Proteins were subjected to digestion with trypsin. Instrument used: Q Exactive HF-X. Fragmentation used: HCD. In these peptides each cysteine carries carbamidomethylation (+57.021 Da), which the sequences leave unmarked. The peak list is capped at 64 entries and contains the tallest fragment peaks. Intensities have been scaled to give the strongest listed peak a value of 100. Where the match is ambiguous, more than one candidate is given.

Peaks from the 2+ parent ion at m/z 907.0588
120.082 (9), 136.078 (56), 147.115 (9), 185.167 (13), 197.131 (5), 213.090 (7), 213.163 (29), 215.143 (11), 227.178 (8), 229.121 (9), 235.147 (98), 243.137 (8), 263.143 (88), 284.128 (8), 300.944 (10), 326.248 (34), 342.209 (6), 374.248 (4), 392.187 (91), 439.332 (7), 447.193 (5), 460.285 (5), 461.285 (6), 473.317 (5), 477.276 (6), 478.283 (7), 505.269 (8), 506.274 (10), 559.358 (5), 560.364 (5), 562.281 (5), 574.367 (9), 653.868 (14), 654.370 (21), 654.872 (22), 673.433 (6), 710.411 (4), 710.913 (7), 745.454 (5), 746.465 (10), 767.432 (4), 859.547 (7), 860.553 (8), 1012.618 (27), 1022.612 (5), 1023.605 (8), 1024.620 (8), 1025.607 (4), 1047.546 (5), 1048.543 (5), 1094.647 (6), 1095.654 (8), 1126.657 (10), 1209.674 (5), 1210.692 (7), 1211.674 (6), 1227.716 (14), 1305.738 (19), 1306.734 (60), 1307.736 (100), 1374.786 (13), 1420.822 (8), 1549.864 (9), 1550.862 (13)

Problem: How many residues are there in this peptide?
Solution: 16 amino acid residues.

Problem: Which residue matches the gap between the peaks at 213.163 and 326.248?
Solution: The two peaks differ by 113.085; this matches leucine or isoleucine (L/I), residue mass 113.084.

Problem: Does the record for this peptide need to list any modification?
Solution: No modification to report.

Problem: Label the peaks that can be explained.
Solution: 147.115 (y1 +K) | 574.367 (y5) | 673.433 (y6 +V) | 1012.618 (y9 +PIE) | 1126.657 (y10 +N) | 1227.716 (y11 +T) | 1374.786 (y12 +F) | 213.163 (b2 +VI) | 326.248 (b3 +L) | 439.332 (b4 +L) | 1210.692 (y11-NH3) | 185.167 (a2) | 120.082 (imm F)

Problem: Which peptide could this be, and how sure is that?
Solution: VILLFTNPIEVSQIVK
P(correct): 99%
Next best: none in contention

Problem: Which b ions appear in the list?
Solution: b2, b3 and b4.